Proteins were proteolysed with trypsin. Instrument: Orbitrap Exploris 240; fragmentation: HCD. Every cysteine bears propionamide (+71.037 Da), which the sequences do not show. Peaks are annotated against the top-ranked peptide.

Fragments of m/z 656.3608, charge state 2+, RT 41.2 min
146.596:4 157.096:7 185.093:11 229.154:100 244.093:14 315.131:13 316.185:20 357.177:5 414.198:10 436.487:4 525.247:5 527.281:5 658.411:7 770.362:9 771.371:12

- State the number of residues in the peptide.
  A total of 12 residues.

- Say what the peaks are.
  229.154 y2 +PL | 316.185 y3 +S | 244.093 b2 +DQ | 315.131 b3 +A | 414.198 b4 +V | 770.362 b7 +ENI | 157.096 internal-SP-CO | 185.093 internal-SP | 357.177 internal-ENI

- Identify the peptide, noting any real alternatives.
  DQAVENILLSPL [very strong, 99%]

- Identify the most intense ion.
  mz=229.154; ion=y2; description=the last 2 residues (PL), charge 1+

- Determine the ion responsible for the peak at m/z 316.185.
  That peak, m/z 316.185, is y3: the last 3 residues (SPL), charge 1+.

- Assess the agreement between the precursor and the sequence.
  The mass error is -0.9 ppm, as the calculated m/z is 656.3614.

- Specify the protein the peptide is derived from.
  Serpin H1 (Serpinh1, P19324), residues 60 to 71.